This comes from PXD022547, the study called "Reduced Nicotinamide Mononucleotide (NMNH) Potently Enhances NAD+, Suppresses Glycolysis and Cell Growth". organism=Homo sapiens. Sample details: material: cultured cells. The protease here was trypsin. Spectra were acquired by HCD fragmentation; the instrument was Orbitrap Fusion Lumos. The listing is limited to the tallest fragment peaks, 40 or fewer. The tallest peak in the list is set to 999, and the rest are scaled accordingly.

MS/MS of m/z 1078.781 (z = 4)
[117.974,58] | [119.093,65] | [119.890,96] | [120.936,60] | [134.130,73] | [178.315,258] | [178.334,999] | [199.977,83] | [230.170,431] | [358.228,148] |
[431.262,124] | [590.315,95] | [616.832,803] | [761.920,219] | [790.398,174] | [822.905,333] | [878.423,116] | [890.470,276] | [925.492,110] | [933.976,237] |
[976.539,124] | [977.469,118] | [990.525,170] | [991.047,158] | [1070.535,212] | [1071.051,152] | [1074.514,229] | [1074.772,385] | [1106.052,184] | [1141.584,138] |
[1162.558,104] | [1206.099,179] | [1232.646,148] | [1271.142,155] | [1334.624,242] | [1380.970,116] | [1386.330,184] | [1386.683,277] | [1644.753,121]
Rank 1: (tmt)-QTMAEVFEK(tmt)EQSIC(cam)AAEEQPAEDGQGETNK(tmt)NR - 90%
Modified residues: a TMT 6/10/11-plex tag on the N-terminus, a TMT 6/10/11-plex tag on K9, carbamidomethylation on C14 and a TMT 6/10/11-plex tag on K30
Chemical formula: C171[13C]12H294N47[15N]3O65S2
Theoretical neutral mass: 4311.0992 Da
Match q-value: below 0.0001
Protein: Translocation protein SEC63 homolog (SEC63, Q9UGP8)
Position in protein: 477-508
Protein's organism: Homo sapiens
Neutral mass: 4311.095 Da
Order taken from the database: T2-M3, A4-E5, V6-K9, E10-Q11, E18-Q19, P20-D23, G24-E27, T28-R32
Peaks accounted for: 431.262: y5^2 | 1232.646: y9 | 616.832: y9^2 | 822.905: y13^2 | 358.228: b1 | 590.315: b3 | 790.398: b5 | 761.920: b9^2 | 890.470: b11^2 | 933.976: b12^2 | 990.525: b13^2 | 1070.535: b14^2 | 1106.052: b15^2 | 1141.584: b16^2 | 1206.099: b17^2 | 878.423: y14-NH3^2 | 925.492: b12-NH3^2 | 1074.514: parent-NH3^4 | 230.170: cleaved tag | 1074.772: parent-NH3^4+i